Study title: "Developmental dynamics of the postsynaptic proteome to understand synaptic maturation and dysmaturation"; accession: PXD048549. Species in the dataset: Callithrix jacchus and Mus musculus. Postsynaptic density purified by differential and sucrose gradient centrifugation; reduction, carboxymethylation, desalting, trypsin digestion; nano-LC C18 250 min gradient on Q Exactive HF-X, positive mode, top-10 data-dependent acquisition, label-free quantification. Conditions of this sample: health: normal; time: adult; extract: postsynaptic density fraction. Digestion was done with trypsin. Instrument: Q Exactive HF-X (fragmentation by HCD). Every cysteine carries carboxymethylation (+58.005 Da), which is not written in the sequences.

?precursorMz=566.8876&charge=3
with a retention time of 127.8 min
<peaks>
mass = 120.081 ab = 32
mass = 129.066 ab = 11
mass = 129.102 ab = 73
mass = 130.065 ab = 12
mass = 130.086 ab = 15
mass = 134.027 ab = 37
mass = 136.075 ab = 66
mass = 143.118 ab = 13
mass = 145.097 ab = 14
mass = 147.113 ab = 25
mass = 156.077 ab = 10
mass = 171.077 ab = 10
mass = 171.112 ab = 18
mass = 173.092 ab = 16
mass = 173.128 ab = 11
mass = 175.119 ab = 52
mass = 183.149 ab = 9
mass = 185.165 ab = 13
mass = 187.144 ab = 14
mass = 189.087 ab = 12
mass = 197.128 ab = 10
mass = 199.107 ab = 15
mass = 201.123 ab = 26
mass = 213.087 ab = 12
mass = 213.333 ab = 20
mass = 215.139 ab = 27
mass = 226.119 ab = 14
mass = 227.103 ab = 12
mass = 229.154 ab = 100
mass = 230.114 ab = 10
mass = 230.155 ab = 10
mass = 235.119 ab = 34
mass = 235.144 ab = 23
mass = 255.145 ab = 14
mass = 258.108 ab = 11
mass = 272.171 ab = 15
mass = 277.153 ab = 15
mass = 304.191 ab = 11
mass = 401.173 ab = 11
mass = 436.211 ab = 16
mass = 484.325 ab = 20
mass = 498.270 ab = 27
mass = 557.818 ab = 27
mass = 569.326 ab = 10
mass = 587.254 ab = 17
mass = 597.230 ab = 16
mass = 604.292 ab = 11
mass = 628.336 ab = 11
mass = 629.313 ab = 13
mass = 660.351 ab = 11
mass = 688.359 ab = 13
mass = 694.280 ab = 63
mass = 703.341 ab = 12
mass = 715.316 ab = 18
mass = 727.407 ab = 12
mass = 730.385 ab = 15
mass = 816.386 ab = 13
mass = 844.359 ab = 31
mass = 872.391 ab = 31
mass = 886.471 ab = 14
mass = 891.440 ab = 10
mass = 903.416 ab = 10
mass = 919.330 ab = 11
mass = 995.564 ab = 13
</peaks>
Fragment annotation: 175.12 (y1), 401.17 (b3), 436.21 (y4), 587.25 (b4), 597.23 (y5), 694.28 (y6), 715.32 (b5), 844.36 (b6)
Peptide call: RDEWQECPCSSSR
ID confidence: 0.99
Modifications: only the fixed ones; Theoretical neutral mass: 1697.6410 Da; Explained intensity: 17%; Backbone bonds with an ion: 8 of 12; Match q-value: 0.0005; Precursor neutral mass: 1697.641 Da